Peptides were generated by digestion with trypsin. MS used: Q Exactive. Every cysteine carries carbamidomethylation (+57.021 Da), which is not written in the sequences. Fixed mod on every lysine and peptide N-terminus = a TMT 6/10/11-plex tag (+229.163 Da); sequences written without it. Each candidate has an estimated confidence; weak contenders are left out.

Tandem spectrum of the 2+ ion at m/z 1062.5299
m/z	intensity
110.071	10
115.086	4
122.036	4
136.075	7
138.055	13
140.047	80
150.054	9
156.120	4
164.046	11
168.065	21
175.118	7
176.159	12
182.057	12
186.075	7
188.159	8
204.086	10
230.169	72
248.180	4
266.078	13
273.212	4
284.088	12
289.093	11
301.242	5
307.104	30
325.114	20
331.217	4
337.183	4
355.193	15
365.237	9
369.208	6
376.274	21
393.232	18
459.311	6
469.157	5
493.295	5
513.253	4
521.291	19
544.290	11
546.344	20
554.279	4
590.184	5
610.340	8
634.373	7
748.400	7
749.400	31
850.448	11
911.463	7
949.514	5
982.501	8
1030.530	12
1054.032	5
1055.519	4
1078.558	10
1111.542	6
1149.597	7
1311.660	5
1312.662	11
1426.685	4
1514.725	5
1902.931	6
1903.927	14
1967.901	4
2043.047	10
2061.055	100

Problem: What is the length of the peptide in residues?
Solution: Length: 14 residues.

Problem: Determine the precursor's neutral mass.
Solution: Take the m/z, subtract 1.00728, multiply what remains by 2, and you get 2123.045 Da.

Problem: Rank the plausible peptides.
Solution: YQLDTVEAYSDSM(ox)K, probability 0.99

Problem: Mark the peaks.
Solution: y1 376.274; y3 610.340; b1 393.232; b2 521.291; b3 634.373; b4 749.400; b5 850.448; b6 949.514; b7 1078.558; b8 1149.597; b9 1312.662; b11 1514.725; y2-CH4SO 459.311; y3-CH4SO 546.344; y5-CH4SO 748.400; y6-CH4SO 911.463; y7-CH4SO 982.501; y8-CH4SO 1111.542; y10-CH4SO 1311.660; y11-CH4SO 1426.685; a1 365.237; a2 493.295; prec-CH4SO 2+ 1030.530; imm(Y) 136.075; whole tag 230.169